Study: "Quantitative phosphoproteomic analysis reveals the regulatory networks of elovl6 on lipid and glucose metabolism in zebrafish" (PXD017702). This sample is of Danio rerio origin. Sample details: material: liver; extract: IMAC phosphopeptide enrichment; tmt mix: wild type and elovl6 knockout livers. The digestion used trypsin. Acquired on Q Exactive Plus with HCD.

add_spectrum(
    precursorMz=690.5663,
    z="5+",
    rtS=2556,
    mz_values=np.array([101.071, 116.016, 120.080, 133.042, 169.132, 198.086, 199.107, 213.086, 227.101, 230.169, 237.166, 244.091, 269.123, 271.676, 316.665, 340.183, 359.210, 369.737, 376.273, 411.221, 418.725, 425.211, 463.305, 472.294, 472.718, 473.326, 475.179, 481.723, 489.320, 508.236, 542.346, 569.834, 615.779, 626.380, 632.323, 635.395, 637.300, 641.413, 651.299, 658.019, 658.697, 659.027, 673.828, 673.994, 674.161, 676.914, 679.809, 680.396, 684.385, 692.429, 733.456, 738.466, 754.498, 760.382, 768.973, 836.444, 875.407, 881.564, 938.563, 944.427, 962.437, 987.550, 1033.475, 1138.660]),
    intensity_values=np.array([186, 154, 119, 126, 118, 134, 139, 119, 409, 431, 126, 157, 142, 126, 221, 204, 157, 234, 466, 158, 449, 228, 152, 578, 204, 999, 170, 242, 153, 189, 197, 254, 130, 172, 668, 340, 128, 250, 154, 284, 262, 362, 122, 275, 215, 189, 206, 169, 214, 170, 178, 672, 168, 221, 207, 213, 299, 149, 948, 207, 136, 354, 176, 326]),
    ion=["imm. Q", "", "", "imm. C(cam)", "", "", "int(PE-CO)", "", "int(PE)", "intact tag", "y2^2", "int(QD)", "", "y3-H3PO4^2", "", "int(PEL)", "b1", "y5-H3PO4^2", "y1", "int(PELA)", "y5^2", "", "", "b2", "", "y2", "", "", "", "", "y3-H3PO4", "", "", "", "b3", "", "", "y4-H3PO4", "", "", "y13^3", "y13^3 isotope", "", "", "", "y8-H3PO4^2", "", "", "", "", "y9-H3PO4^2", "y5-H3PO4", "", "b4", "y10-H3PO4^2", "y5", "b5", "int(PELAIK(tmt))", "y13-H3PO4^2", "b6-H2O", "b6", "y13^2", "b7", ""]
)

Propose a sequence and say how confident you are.
  (tmt)-ELC(cam)QDSAGGTAGVPELAIK(tmt)QEPVS(ph)PK(tmt), confident, 99%